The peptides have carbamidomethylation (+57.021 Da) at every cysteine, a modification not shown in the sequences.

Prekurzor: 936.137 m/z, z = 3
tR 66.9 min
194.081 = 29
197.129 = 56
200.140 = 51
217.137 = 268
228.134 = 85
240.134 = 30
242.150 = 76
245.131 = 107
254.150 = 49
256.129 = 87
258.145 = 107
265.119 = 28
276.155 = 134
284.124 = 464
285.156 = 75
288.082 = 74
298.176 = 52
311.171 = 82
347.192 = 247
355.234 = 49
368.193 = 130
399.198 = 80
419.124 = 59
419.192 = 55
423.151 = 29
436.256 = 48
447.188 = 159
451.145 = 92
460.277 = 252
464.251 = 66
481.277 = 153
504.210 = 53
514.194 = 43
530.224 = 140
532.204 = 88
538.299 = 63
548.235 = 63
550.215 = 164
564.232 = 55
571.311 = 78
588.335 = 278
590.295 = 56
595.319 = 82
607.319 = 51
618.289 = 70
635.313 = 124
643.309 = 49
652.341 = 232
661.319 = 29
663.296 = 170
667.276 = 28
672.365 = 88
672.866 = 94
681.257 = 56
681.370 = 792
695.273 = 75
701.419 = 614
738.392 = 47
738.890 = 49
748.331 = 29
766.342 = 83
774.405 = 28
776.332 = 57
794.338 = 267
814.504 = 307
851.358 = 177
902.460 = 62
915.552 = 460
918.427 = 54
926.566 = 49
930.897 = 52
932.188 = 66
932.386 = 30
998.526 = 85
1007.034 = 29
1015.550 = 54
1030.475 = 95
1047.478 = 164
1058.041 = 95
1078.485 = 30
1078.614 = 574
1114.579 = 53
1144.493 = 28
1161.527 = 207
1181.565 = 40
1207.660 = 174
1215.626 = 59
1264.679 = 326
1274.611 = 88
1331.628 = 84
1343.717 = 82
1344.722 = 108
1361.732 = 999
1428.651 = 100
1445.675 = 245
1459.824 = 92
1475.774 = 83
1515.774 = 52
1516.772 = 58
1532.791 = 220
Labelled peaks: y2 +EK 276.155 | y3 +A 347.192 | y4 +L 460.277 | y5 +Q 588.335 | y6 +L 701.419 | y7 +I 814.504 | y8 +T 915.552 | y9 +Y 1078.614 | y10 +E 1207.660 | y11 +G 1264.679 | y12 +P 1361.732 | y12(2+) 681.370 | y13 +N 1475.774 | y13(2+) 738.392 | y14 +G 1532.791 | y19(2+) 1007.034 | b2 +LM 245.131 | b5 +N(+0.98)GD 532.204 | b6 +Y 695.273 | b7 +V 794.338 | b8 +G 851.358 | b10 +PV 1047.478 | b11 +N 1161.527 | b12 +L 1274.611 | b13 +G 1331.628 | b14 +N 1445.675 | y2-H2O 258.145 | y5-NH3 571.311 | y12-H2O 1343.717 | y12-H2O(2+) 672.365 | y14-NH3 1515.774 | y19-NH3(2+) 998.526 | b5-H2O 514.194 | b7-H2O 776.332 | b11-NH3 1144.493 | b14-NH3 1428.651 | a2 217.137 | a5 504.210 | a6 667.276 | a7 766.342 | int PV 197.129 | int NL-CO 200.140 | int NL 228.134 | int LQ 242.150 | int VGP 254.150 | int YT 265.119 | int PGE 284.124 | int NLG 285.156 | int N(+0.98)GD 288.082 | int PVN 311.171 | int ILQ 355.234 | int GPVN 368.193 | int NLGN 399.198 | int MN(+0.98)GD 419.124 | int PGEY 447.188 | int N(+0.98)GDY 451.145 | int PVNLG 481.277 | int PGEYT 548.235 | int PVNLGN 595.319 | int PGEYTI 661.319 | y12-H2O(2+) isotope 672.866 | y13(2+) isotope 738.890 | y12-H2O isotope 1344.722 | y14-NH3 isotope 1516.772
Proposed sequence: LMN(+0.98)GDYVGPVNLGNPGEYTILQLAEK
Confidence in the match: very likely
Could also be: -
Share of listed intensity explained: 81%
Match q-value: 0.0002
Protein's organism: Synechocystis sp.
Observed mass: 2805.389 Da

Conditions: Source species: Synechocystis sp. PCC 6803 substr. GT-I. Sample details: strain: PCC 6803 substrain GT-I; material: cells; medium: BG-11; setting: turbidostat photobioreactor, artificial day-night light regime, 7% CO2. Proteolysis was carried out with trypsin. Instrument: Q Exactive HF; fragmentation: HCD.